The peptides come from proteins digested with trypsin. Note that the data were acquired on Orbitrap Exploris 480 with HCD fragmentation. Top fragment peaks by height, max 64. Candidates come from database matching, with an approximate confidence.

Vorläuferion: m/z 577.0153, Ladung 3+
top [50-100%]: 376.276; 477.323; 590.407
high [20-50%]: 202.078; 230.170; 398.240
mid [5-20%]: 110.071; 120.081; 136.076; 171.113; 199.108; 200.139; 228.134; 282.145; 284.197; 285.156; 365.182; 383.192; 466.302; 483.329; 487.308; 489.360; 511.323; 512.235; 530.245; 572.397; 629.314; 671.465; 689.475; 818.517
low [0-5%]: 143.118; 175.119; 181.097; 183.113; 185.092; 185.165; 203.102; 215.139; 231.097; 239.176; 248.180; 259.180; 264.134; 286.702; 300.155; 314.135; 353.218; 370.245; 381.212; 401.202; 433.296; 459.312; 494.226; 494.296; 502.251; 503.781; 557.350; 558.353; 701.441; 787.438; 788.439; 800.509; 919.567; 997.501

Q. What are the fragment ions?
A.
- 376.276: y1
- 477.323: y2
- 590.407: y3
- 689.475: y4
- 818.517: y5
- 919.567: y6
- 171.113: b2
- 284.197: b3
- 398.240: b4
- 511.323: b5
- 459.312: y2-H2O
- 572.397: y3-H2O
- 286.702: y3-H2O++
- 671.465: y4-H2O
- 800.509: y5-H2O
- 381.212: b4-NH3
- 494.296: b5-NH3
- 143.118: a2
- 370.245: a4
- 483.329: a5
- 181.097: internal PT-H2O
- 185.092: internal TT-H2O
- 199.108: internal PT
- 200.139: internal LN-CO
- 203.102: internal TT
- 215.139: internal LT
- 228.134: internal LN
- 231.097: internal TE
- 282.145: internal PTT-H2O
- 285.156: internal GLN
- 300.155: internal PTT
- 401.202: internal PTTT
- 530.245: internal PTTTE
- 629.314: internal PTTTEV
- 230.170: tag ion

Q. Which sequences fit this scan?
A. LGLNIPTTTEVLTK(+229.16) (confidence 99%)

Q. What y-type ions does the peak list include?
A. y1, y2, y3, y4, y5 and y6.

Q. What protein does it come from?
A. DNA-directed RNA polymerase subunit beta (rpoB, A0A1Z3W4T4, Chryseobacterium indologenes), residues 372 to 385; it is shared, with other genes numbering 1.

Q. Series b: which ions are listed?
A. b2, b3, b4 and b5.

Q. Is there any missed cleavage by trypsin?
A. No, none.